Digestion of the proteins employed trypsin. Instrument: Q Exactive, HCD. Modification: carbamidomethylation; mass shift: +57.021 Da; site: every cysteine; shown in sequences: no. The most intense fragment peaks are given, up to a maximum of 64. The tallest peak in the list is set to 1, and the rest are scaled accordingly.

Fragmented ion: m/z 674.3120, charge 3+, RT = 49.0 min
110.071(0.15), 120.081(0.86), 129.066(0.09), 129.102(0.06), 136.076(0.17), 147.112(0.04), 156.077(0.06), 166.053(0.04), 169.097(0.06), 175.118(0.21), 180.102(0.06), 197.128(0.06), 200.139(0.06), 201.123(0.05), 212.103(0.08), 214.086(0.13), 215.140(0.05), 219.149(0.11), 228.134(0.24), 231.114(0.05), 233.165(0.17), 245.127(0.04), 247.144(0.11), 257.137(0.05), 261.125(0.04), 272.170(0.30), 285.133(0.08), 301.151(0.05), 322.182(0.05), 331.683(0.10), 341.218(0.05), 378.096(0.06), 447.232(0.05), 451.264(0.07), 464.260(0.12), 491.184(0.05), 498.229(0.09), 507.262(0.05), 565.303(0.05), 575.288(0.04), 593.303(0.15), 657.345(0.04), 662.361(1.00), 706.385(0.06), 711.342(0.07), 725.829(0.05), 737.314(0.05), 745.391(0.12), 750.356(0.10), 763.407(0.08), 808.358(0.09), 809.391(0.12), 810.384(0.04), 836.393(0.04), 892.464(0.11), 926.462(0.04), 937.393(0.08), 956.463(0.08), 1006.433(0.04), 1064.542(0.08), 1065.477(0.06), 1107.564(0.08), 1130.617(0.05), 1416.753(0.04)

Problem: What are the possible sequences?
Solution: {"VFIM[+15.9949]DDAEQFM[+15.9949]PNYLR": "99%"}

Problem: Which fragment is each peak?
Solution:
  120.081 imm(F)
  136.076 imm(Y)
  175.118 y1
  212.103 internal-PN
  219.149 a2
  247.144 b2
  261.125 internal-IM[+15.9949]
  331.683 y5^2
  378.096 internal-M[+15.9949]DD
  451.264 y3
  507.262 b4
  565.303 y4
  662.361 y5
  737.314 b6
  745.391 y6-64
  808.358 b7
  809.391 y6
  892.464 y7-64
  937.393 b8
  956.463 y7

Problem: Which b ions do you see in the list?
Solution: b2, b4, b6, b7 and b8.

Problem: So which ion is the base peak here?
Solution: m/z 662.361 is y5: the last 5 residues (PNYLR), charge 1+.